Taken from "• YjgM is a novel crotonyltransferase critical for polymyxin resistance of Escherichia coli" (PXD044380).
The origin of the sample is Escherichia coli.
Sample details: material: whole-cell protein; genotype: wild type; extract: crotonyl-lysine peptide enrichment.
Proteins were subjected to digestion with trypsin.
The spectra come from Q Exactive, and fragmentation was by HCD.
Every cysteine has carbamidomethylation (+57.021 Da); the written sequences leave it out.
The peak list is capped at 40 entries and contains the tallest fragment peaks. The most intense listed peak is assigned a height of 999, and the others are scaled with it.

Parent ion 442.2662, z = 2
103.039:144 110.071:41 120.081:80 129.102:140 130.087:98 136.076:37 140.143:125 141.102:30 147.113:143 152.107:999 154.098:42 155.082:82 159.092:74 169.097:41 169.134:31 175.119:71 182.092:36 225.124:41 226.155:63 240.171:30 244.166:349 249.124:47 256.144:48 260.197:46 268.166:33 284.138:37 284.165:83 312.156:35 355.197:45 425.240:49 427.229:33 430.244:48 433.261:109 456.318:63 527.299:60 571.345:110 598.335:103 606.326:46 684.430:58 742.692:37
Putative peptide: QALDK(+68.03)LK
Confidence: very high
Calculated monoisotopic mass: 882.5175 Da
Mass error: +0.4 ppm
Intensity explained: 22%
Bonds covered: 5 of 6
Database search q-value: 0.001
Protein match: Dual-action ribosomal maturation protein DarP (darP, P0A8X1)
Protein positions: 99-105
Order not fixed by the main ion series: Q1-A2
Assignments:
mz,ion
147.11,y1
129.10,y1-H2O
571.35,y4
433.26,parent-H2O 2+
130.09,y1-NH3
456.32,y3
684.43,y5
260.20,y2
606.33,b5-H2O
182.09,b2-H2O